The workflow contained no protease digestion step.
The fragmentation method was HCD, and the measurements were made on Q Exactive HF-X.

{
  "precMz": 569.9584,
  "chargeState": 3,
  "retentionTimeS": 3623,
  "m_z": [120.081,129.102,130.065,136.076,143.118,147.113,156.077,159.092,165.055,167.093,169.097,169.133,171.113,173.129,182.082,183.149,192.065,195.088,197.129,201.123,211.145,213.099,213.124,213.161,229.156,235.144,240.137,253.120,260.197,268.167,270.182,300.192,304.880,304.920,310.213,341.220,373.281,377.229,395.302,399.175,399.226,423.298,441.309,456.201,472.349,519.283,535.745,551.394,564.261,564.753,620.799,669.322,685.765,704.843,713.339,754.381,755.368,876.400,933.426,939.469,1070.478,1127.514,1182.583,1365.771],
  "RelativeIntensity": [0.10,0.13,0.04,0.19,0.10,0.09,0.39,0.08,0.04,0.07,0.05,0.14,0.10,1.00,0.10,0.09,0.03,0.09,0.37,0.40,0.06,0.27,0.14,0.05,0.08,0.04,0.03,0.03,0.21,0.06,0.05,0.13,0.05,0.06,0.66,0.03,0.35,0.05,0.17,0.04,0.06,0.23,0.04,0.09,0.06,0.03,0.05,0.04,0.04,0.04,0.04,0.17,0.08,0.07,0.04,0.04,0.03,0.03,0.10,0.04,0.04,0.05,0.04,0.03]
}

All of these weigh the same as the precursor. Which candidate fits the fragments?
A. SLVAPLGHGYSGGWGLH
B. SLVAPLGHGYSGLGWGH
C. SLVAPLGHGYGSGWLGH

The answer is B.

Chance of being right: 0.99
Assignments: a2 173.129; b2 201.123; y1 156.077; y2 213.099; Y immonium 136.076; y13^2+ 669.322; b3 300.192; y9 933.426; internal-VA 171.113; internal-VA-CO 143.118; internal-PL-CO 183.149; y4 456.201; y2-H2O 195.088; W immonium 159.092; y14^2+ 704.843; internal-VAP 268.167; internal-PL 211.145; y11 1127.514; internal-LV 213.161; y10^2+ 535.745; internal-AP 169.097; y10 1070.478; y12^2+ 620.799; y15^2+ 754.381; y7 713.339; y11^2+ 564.261; y3 399.175; y8 876.400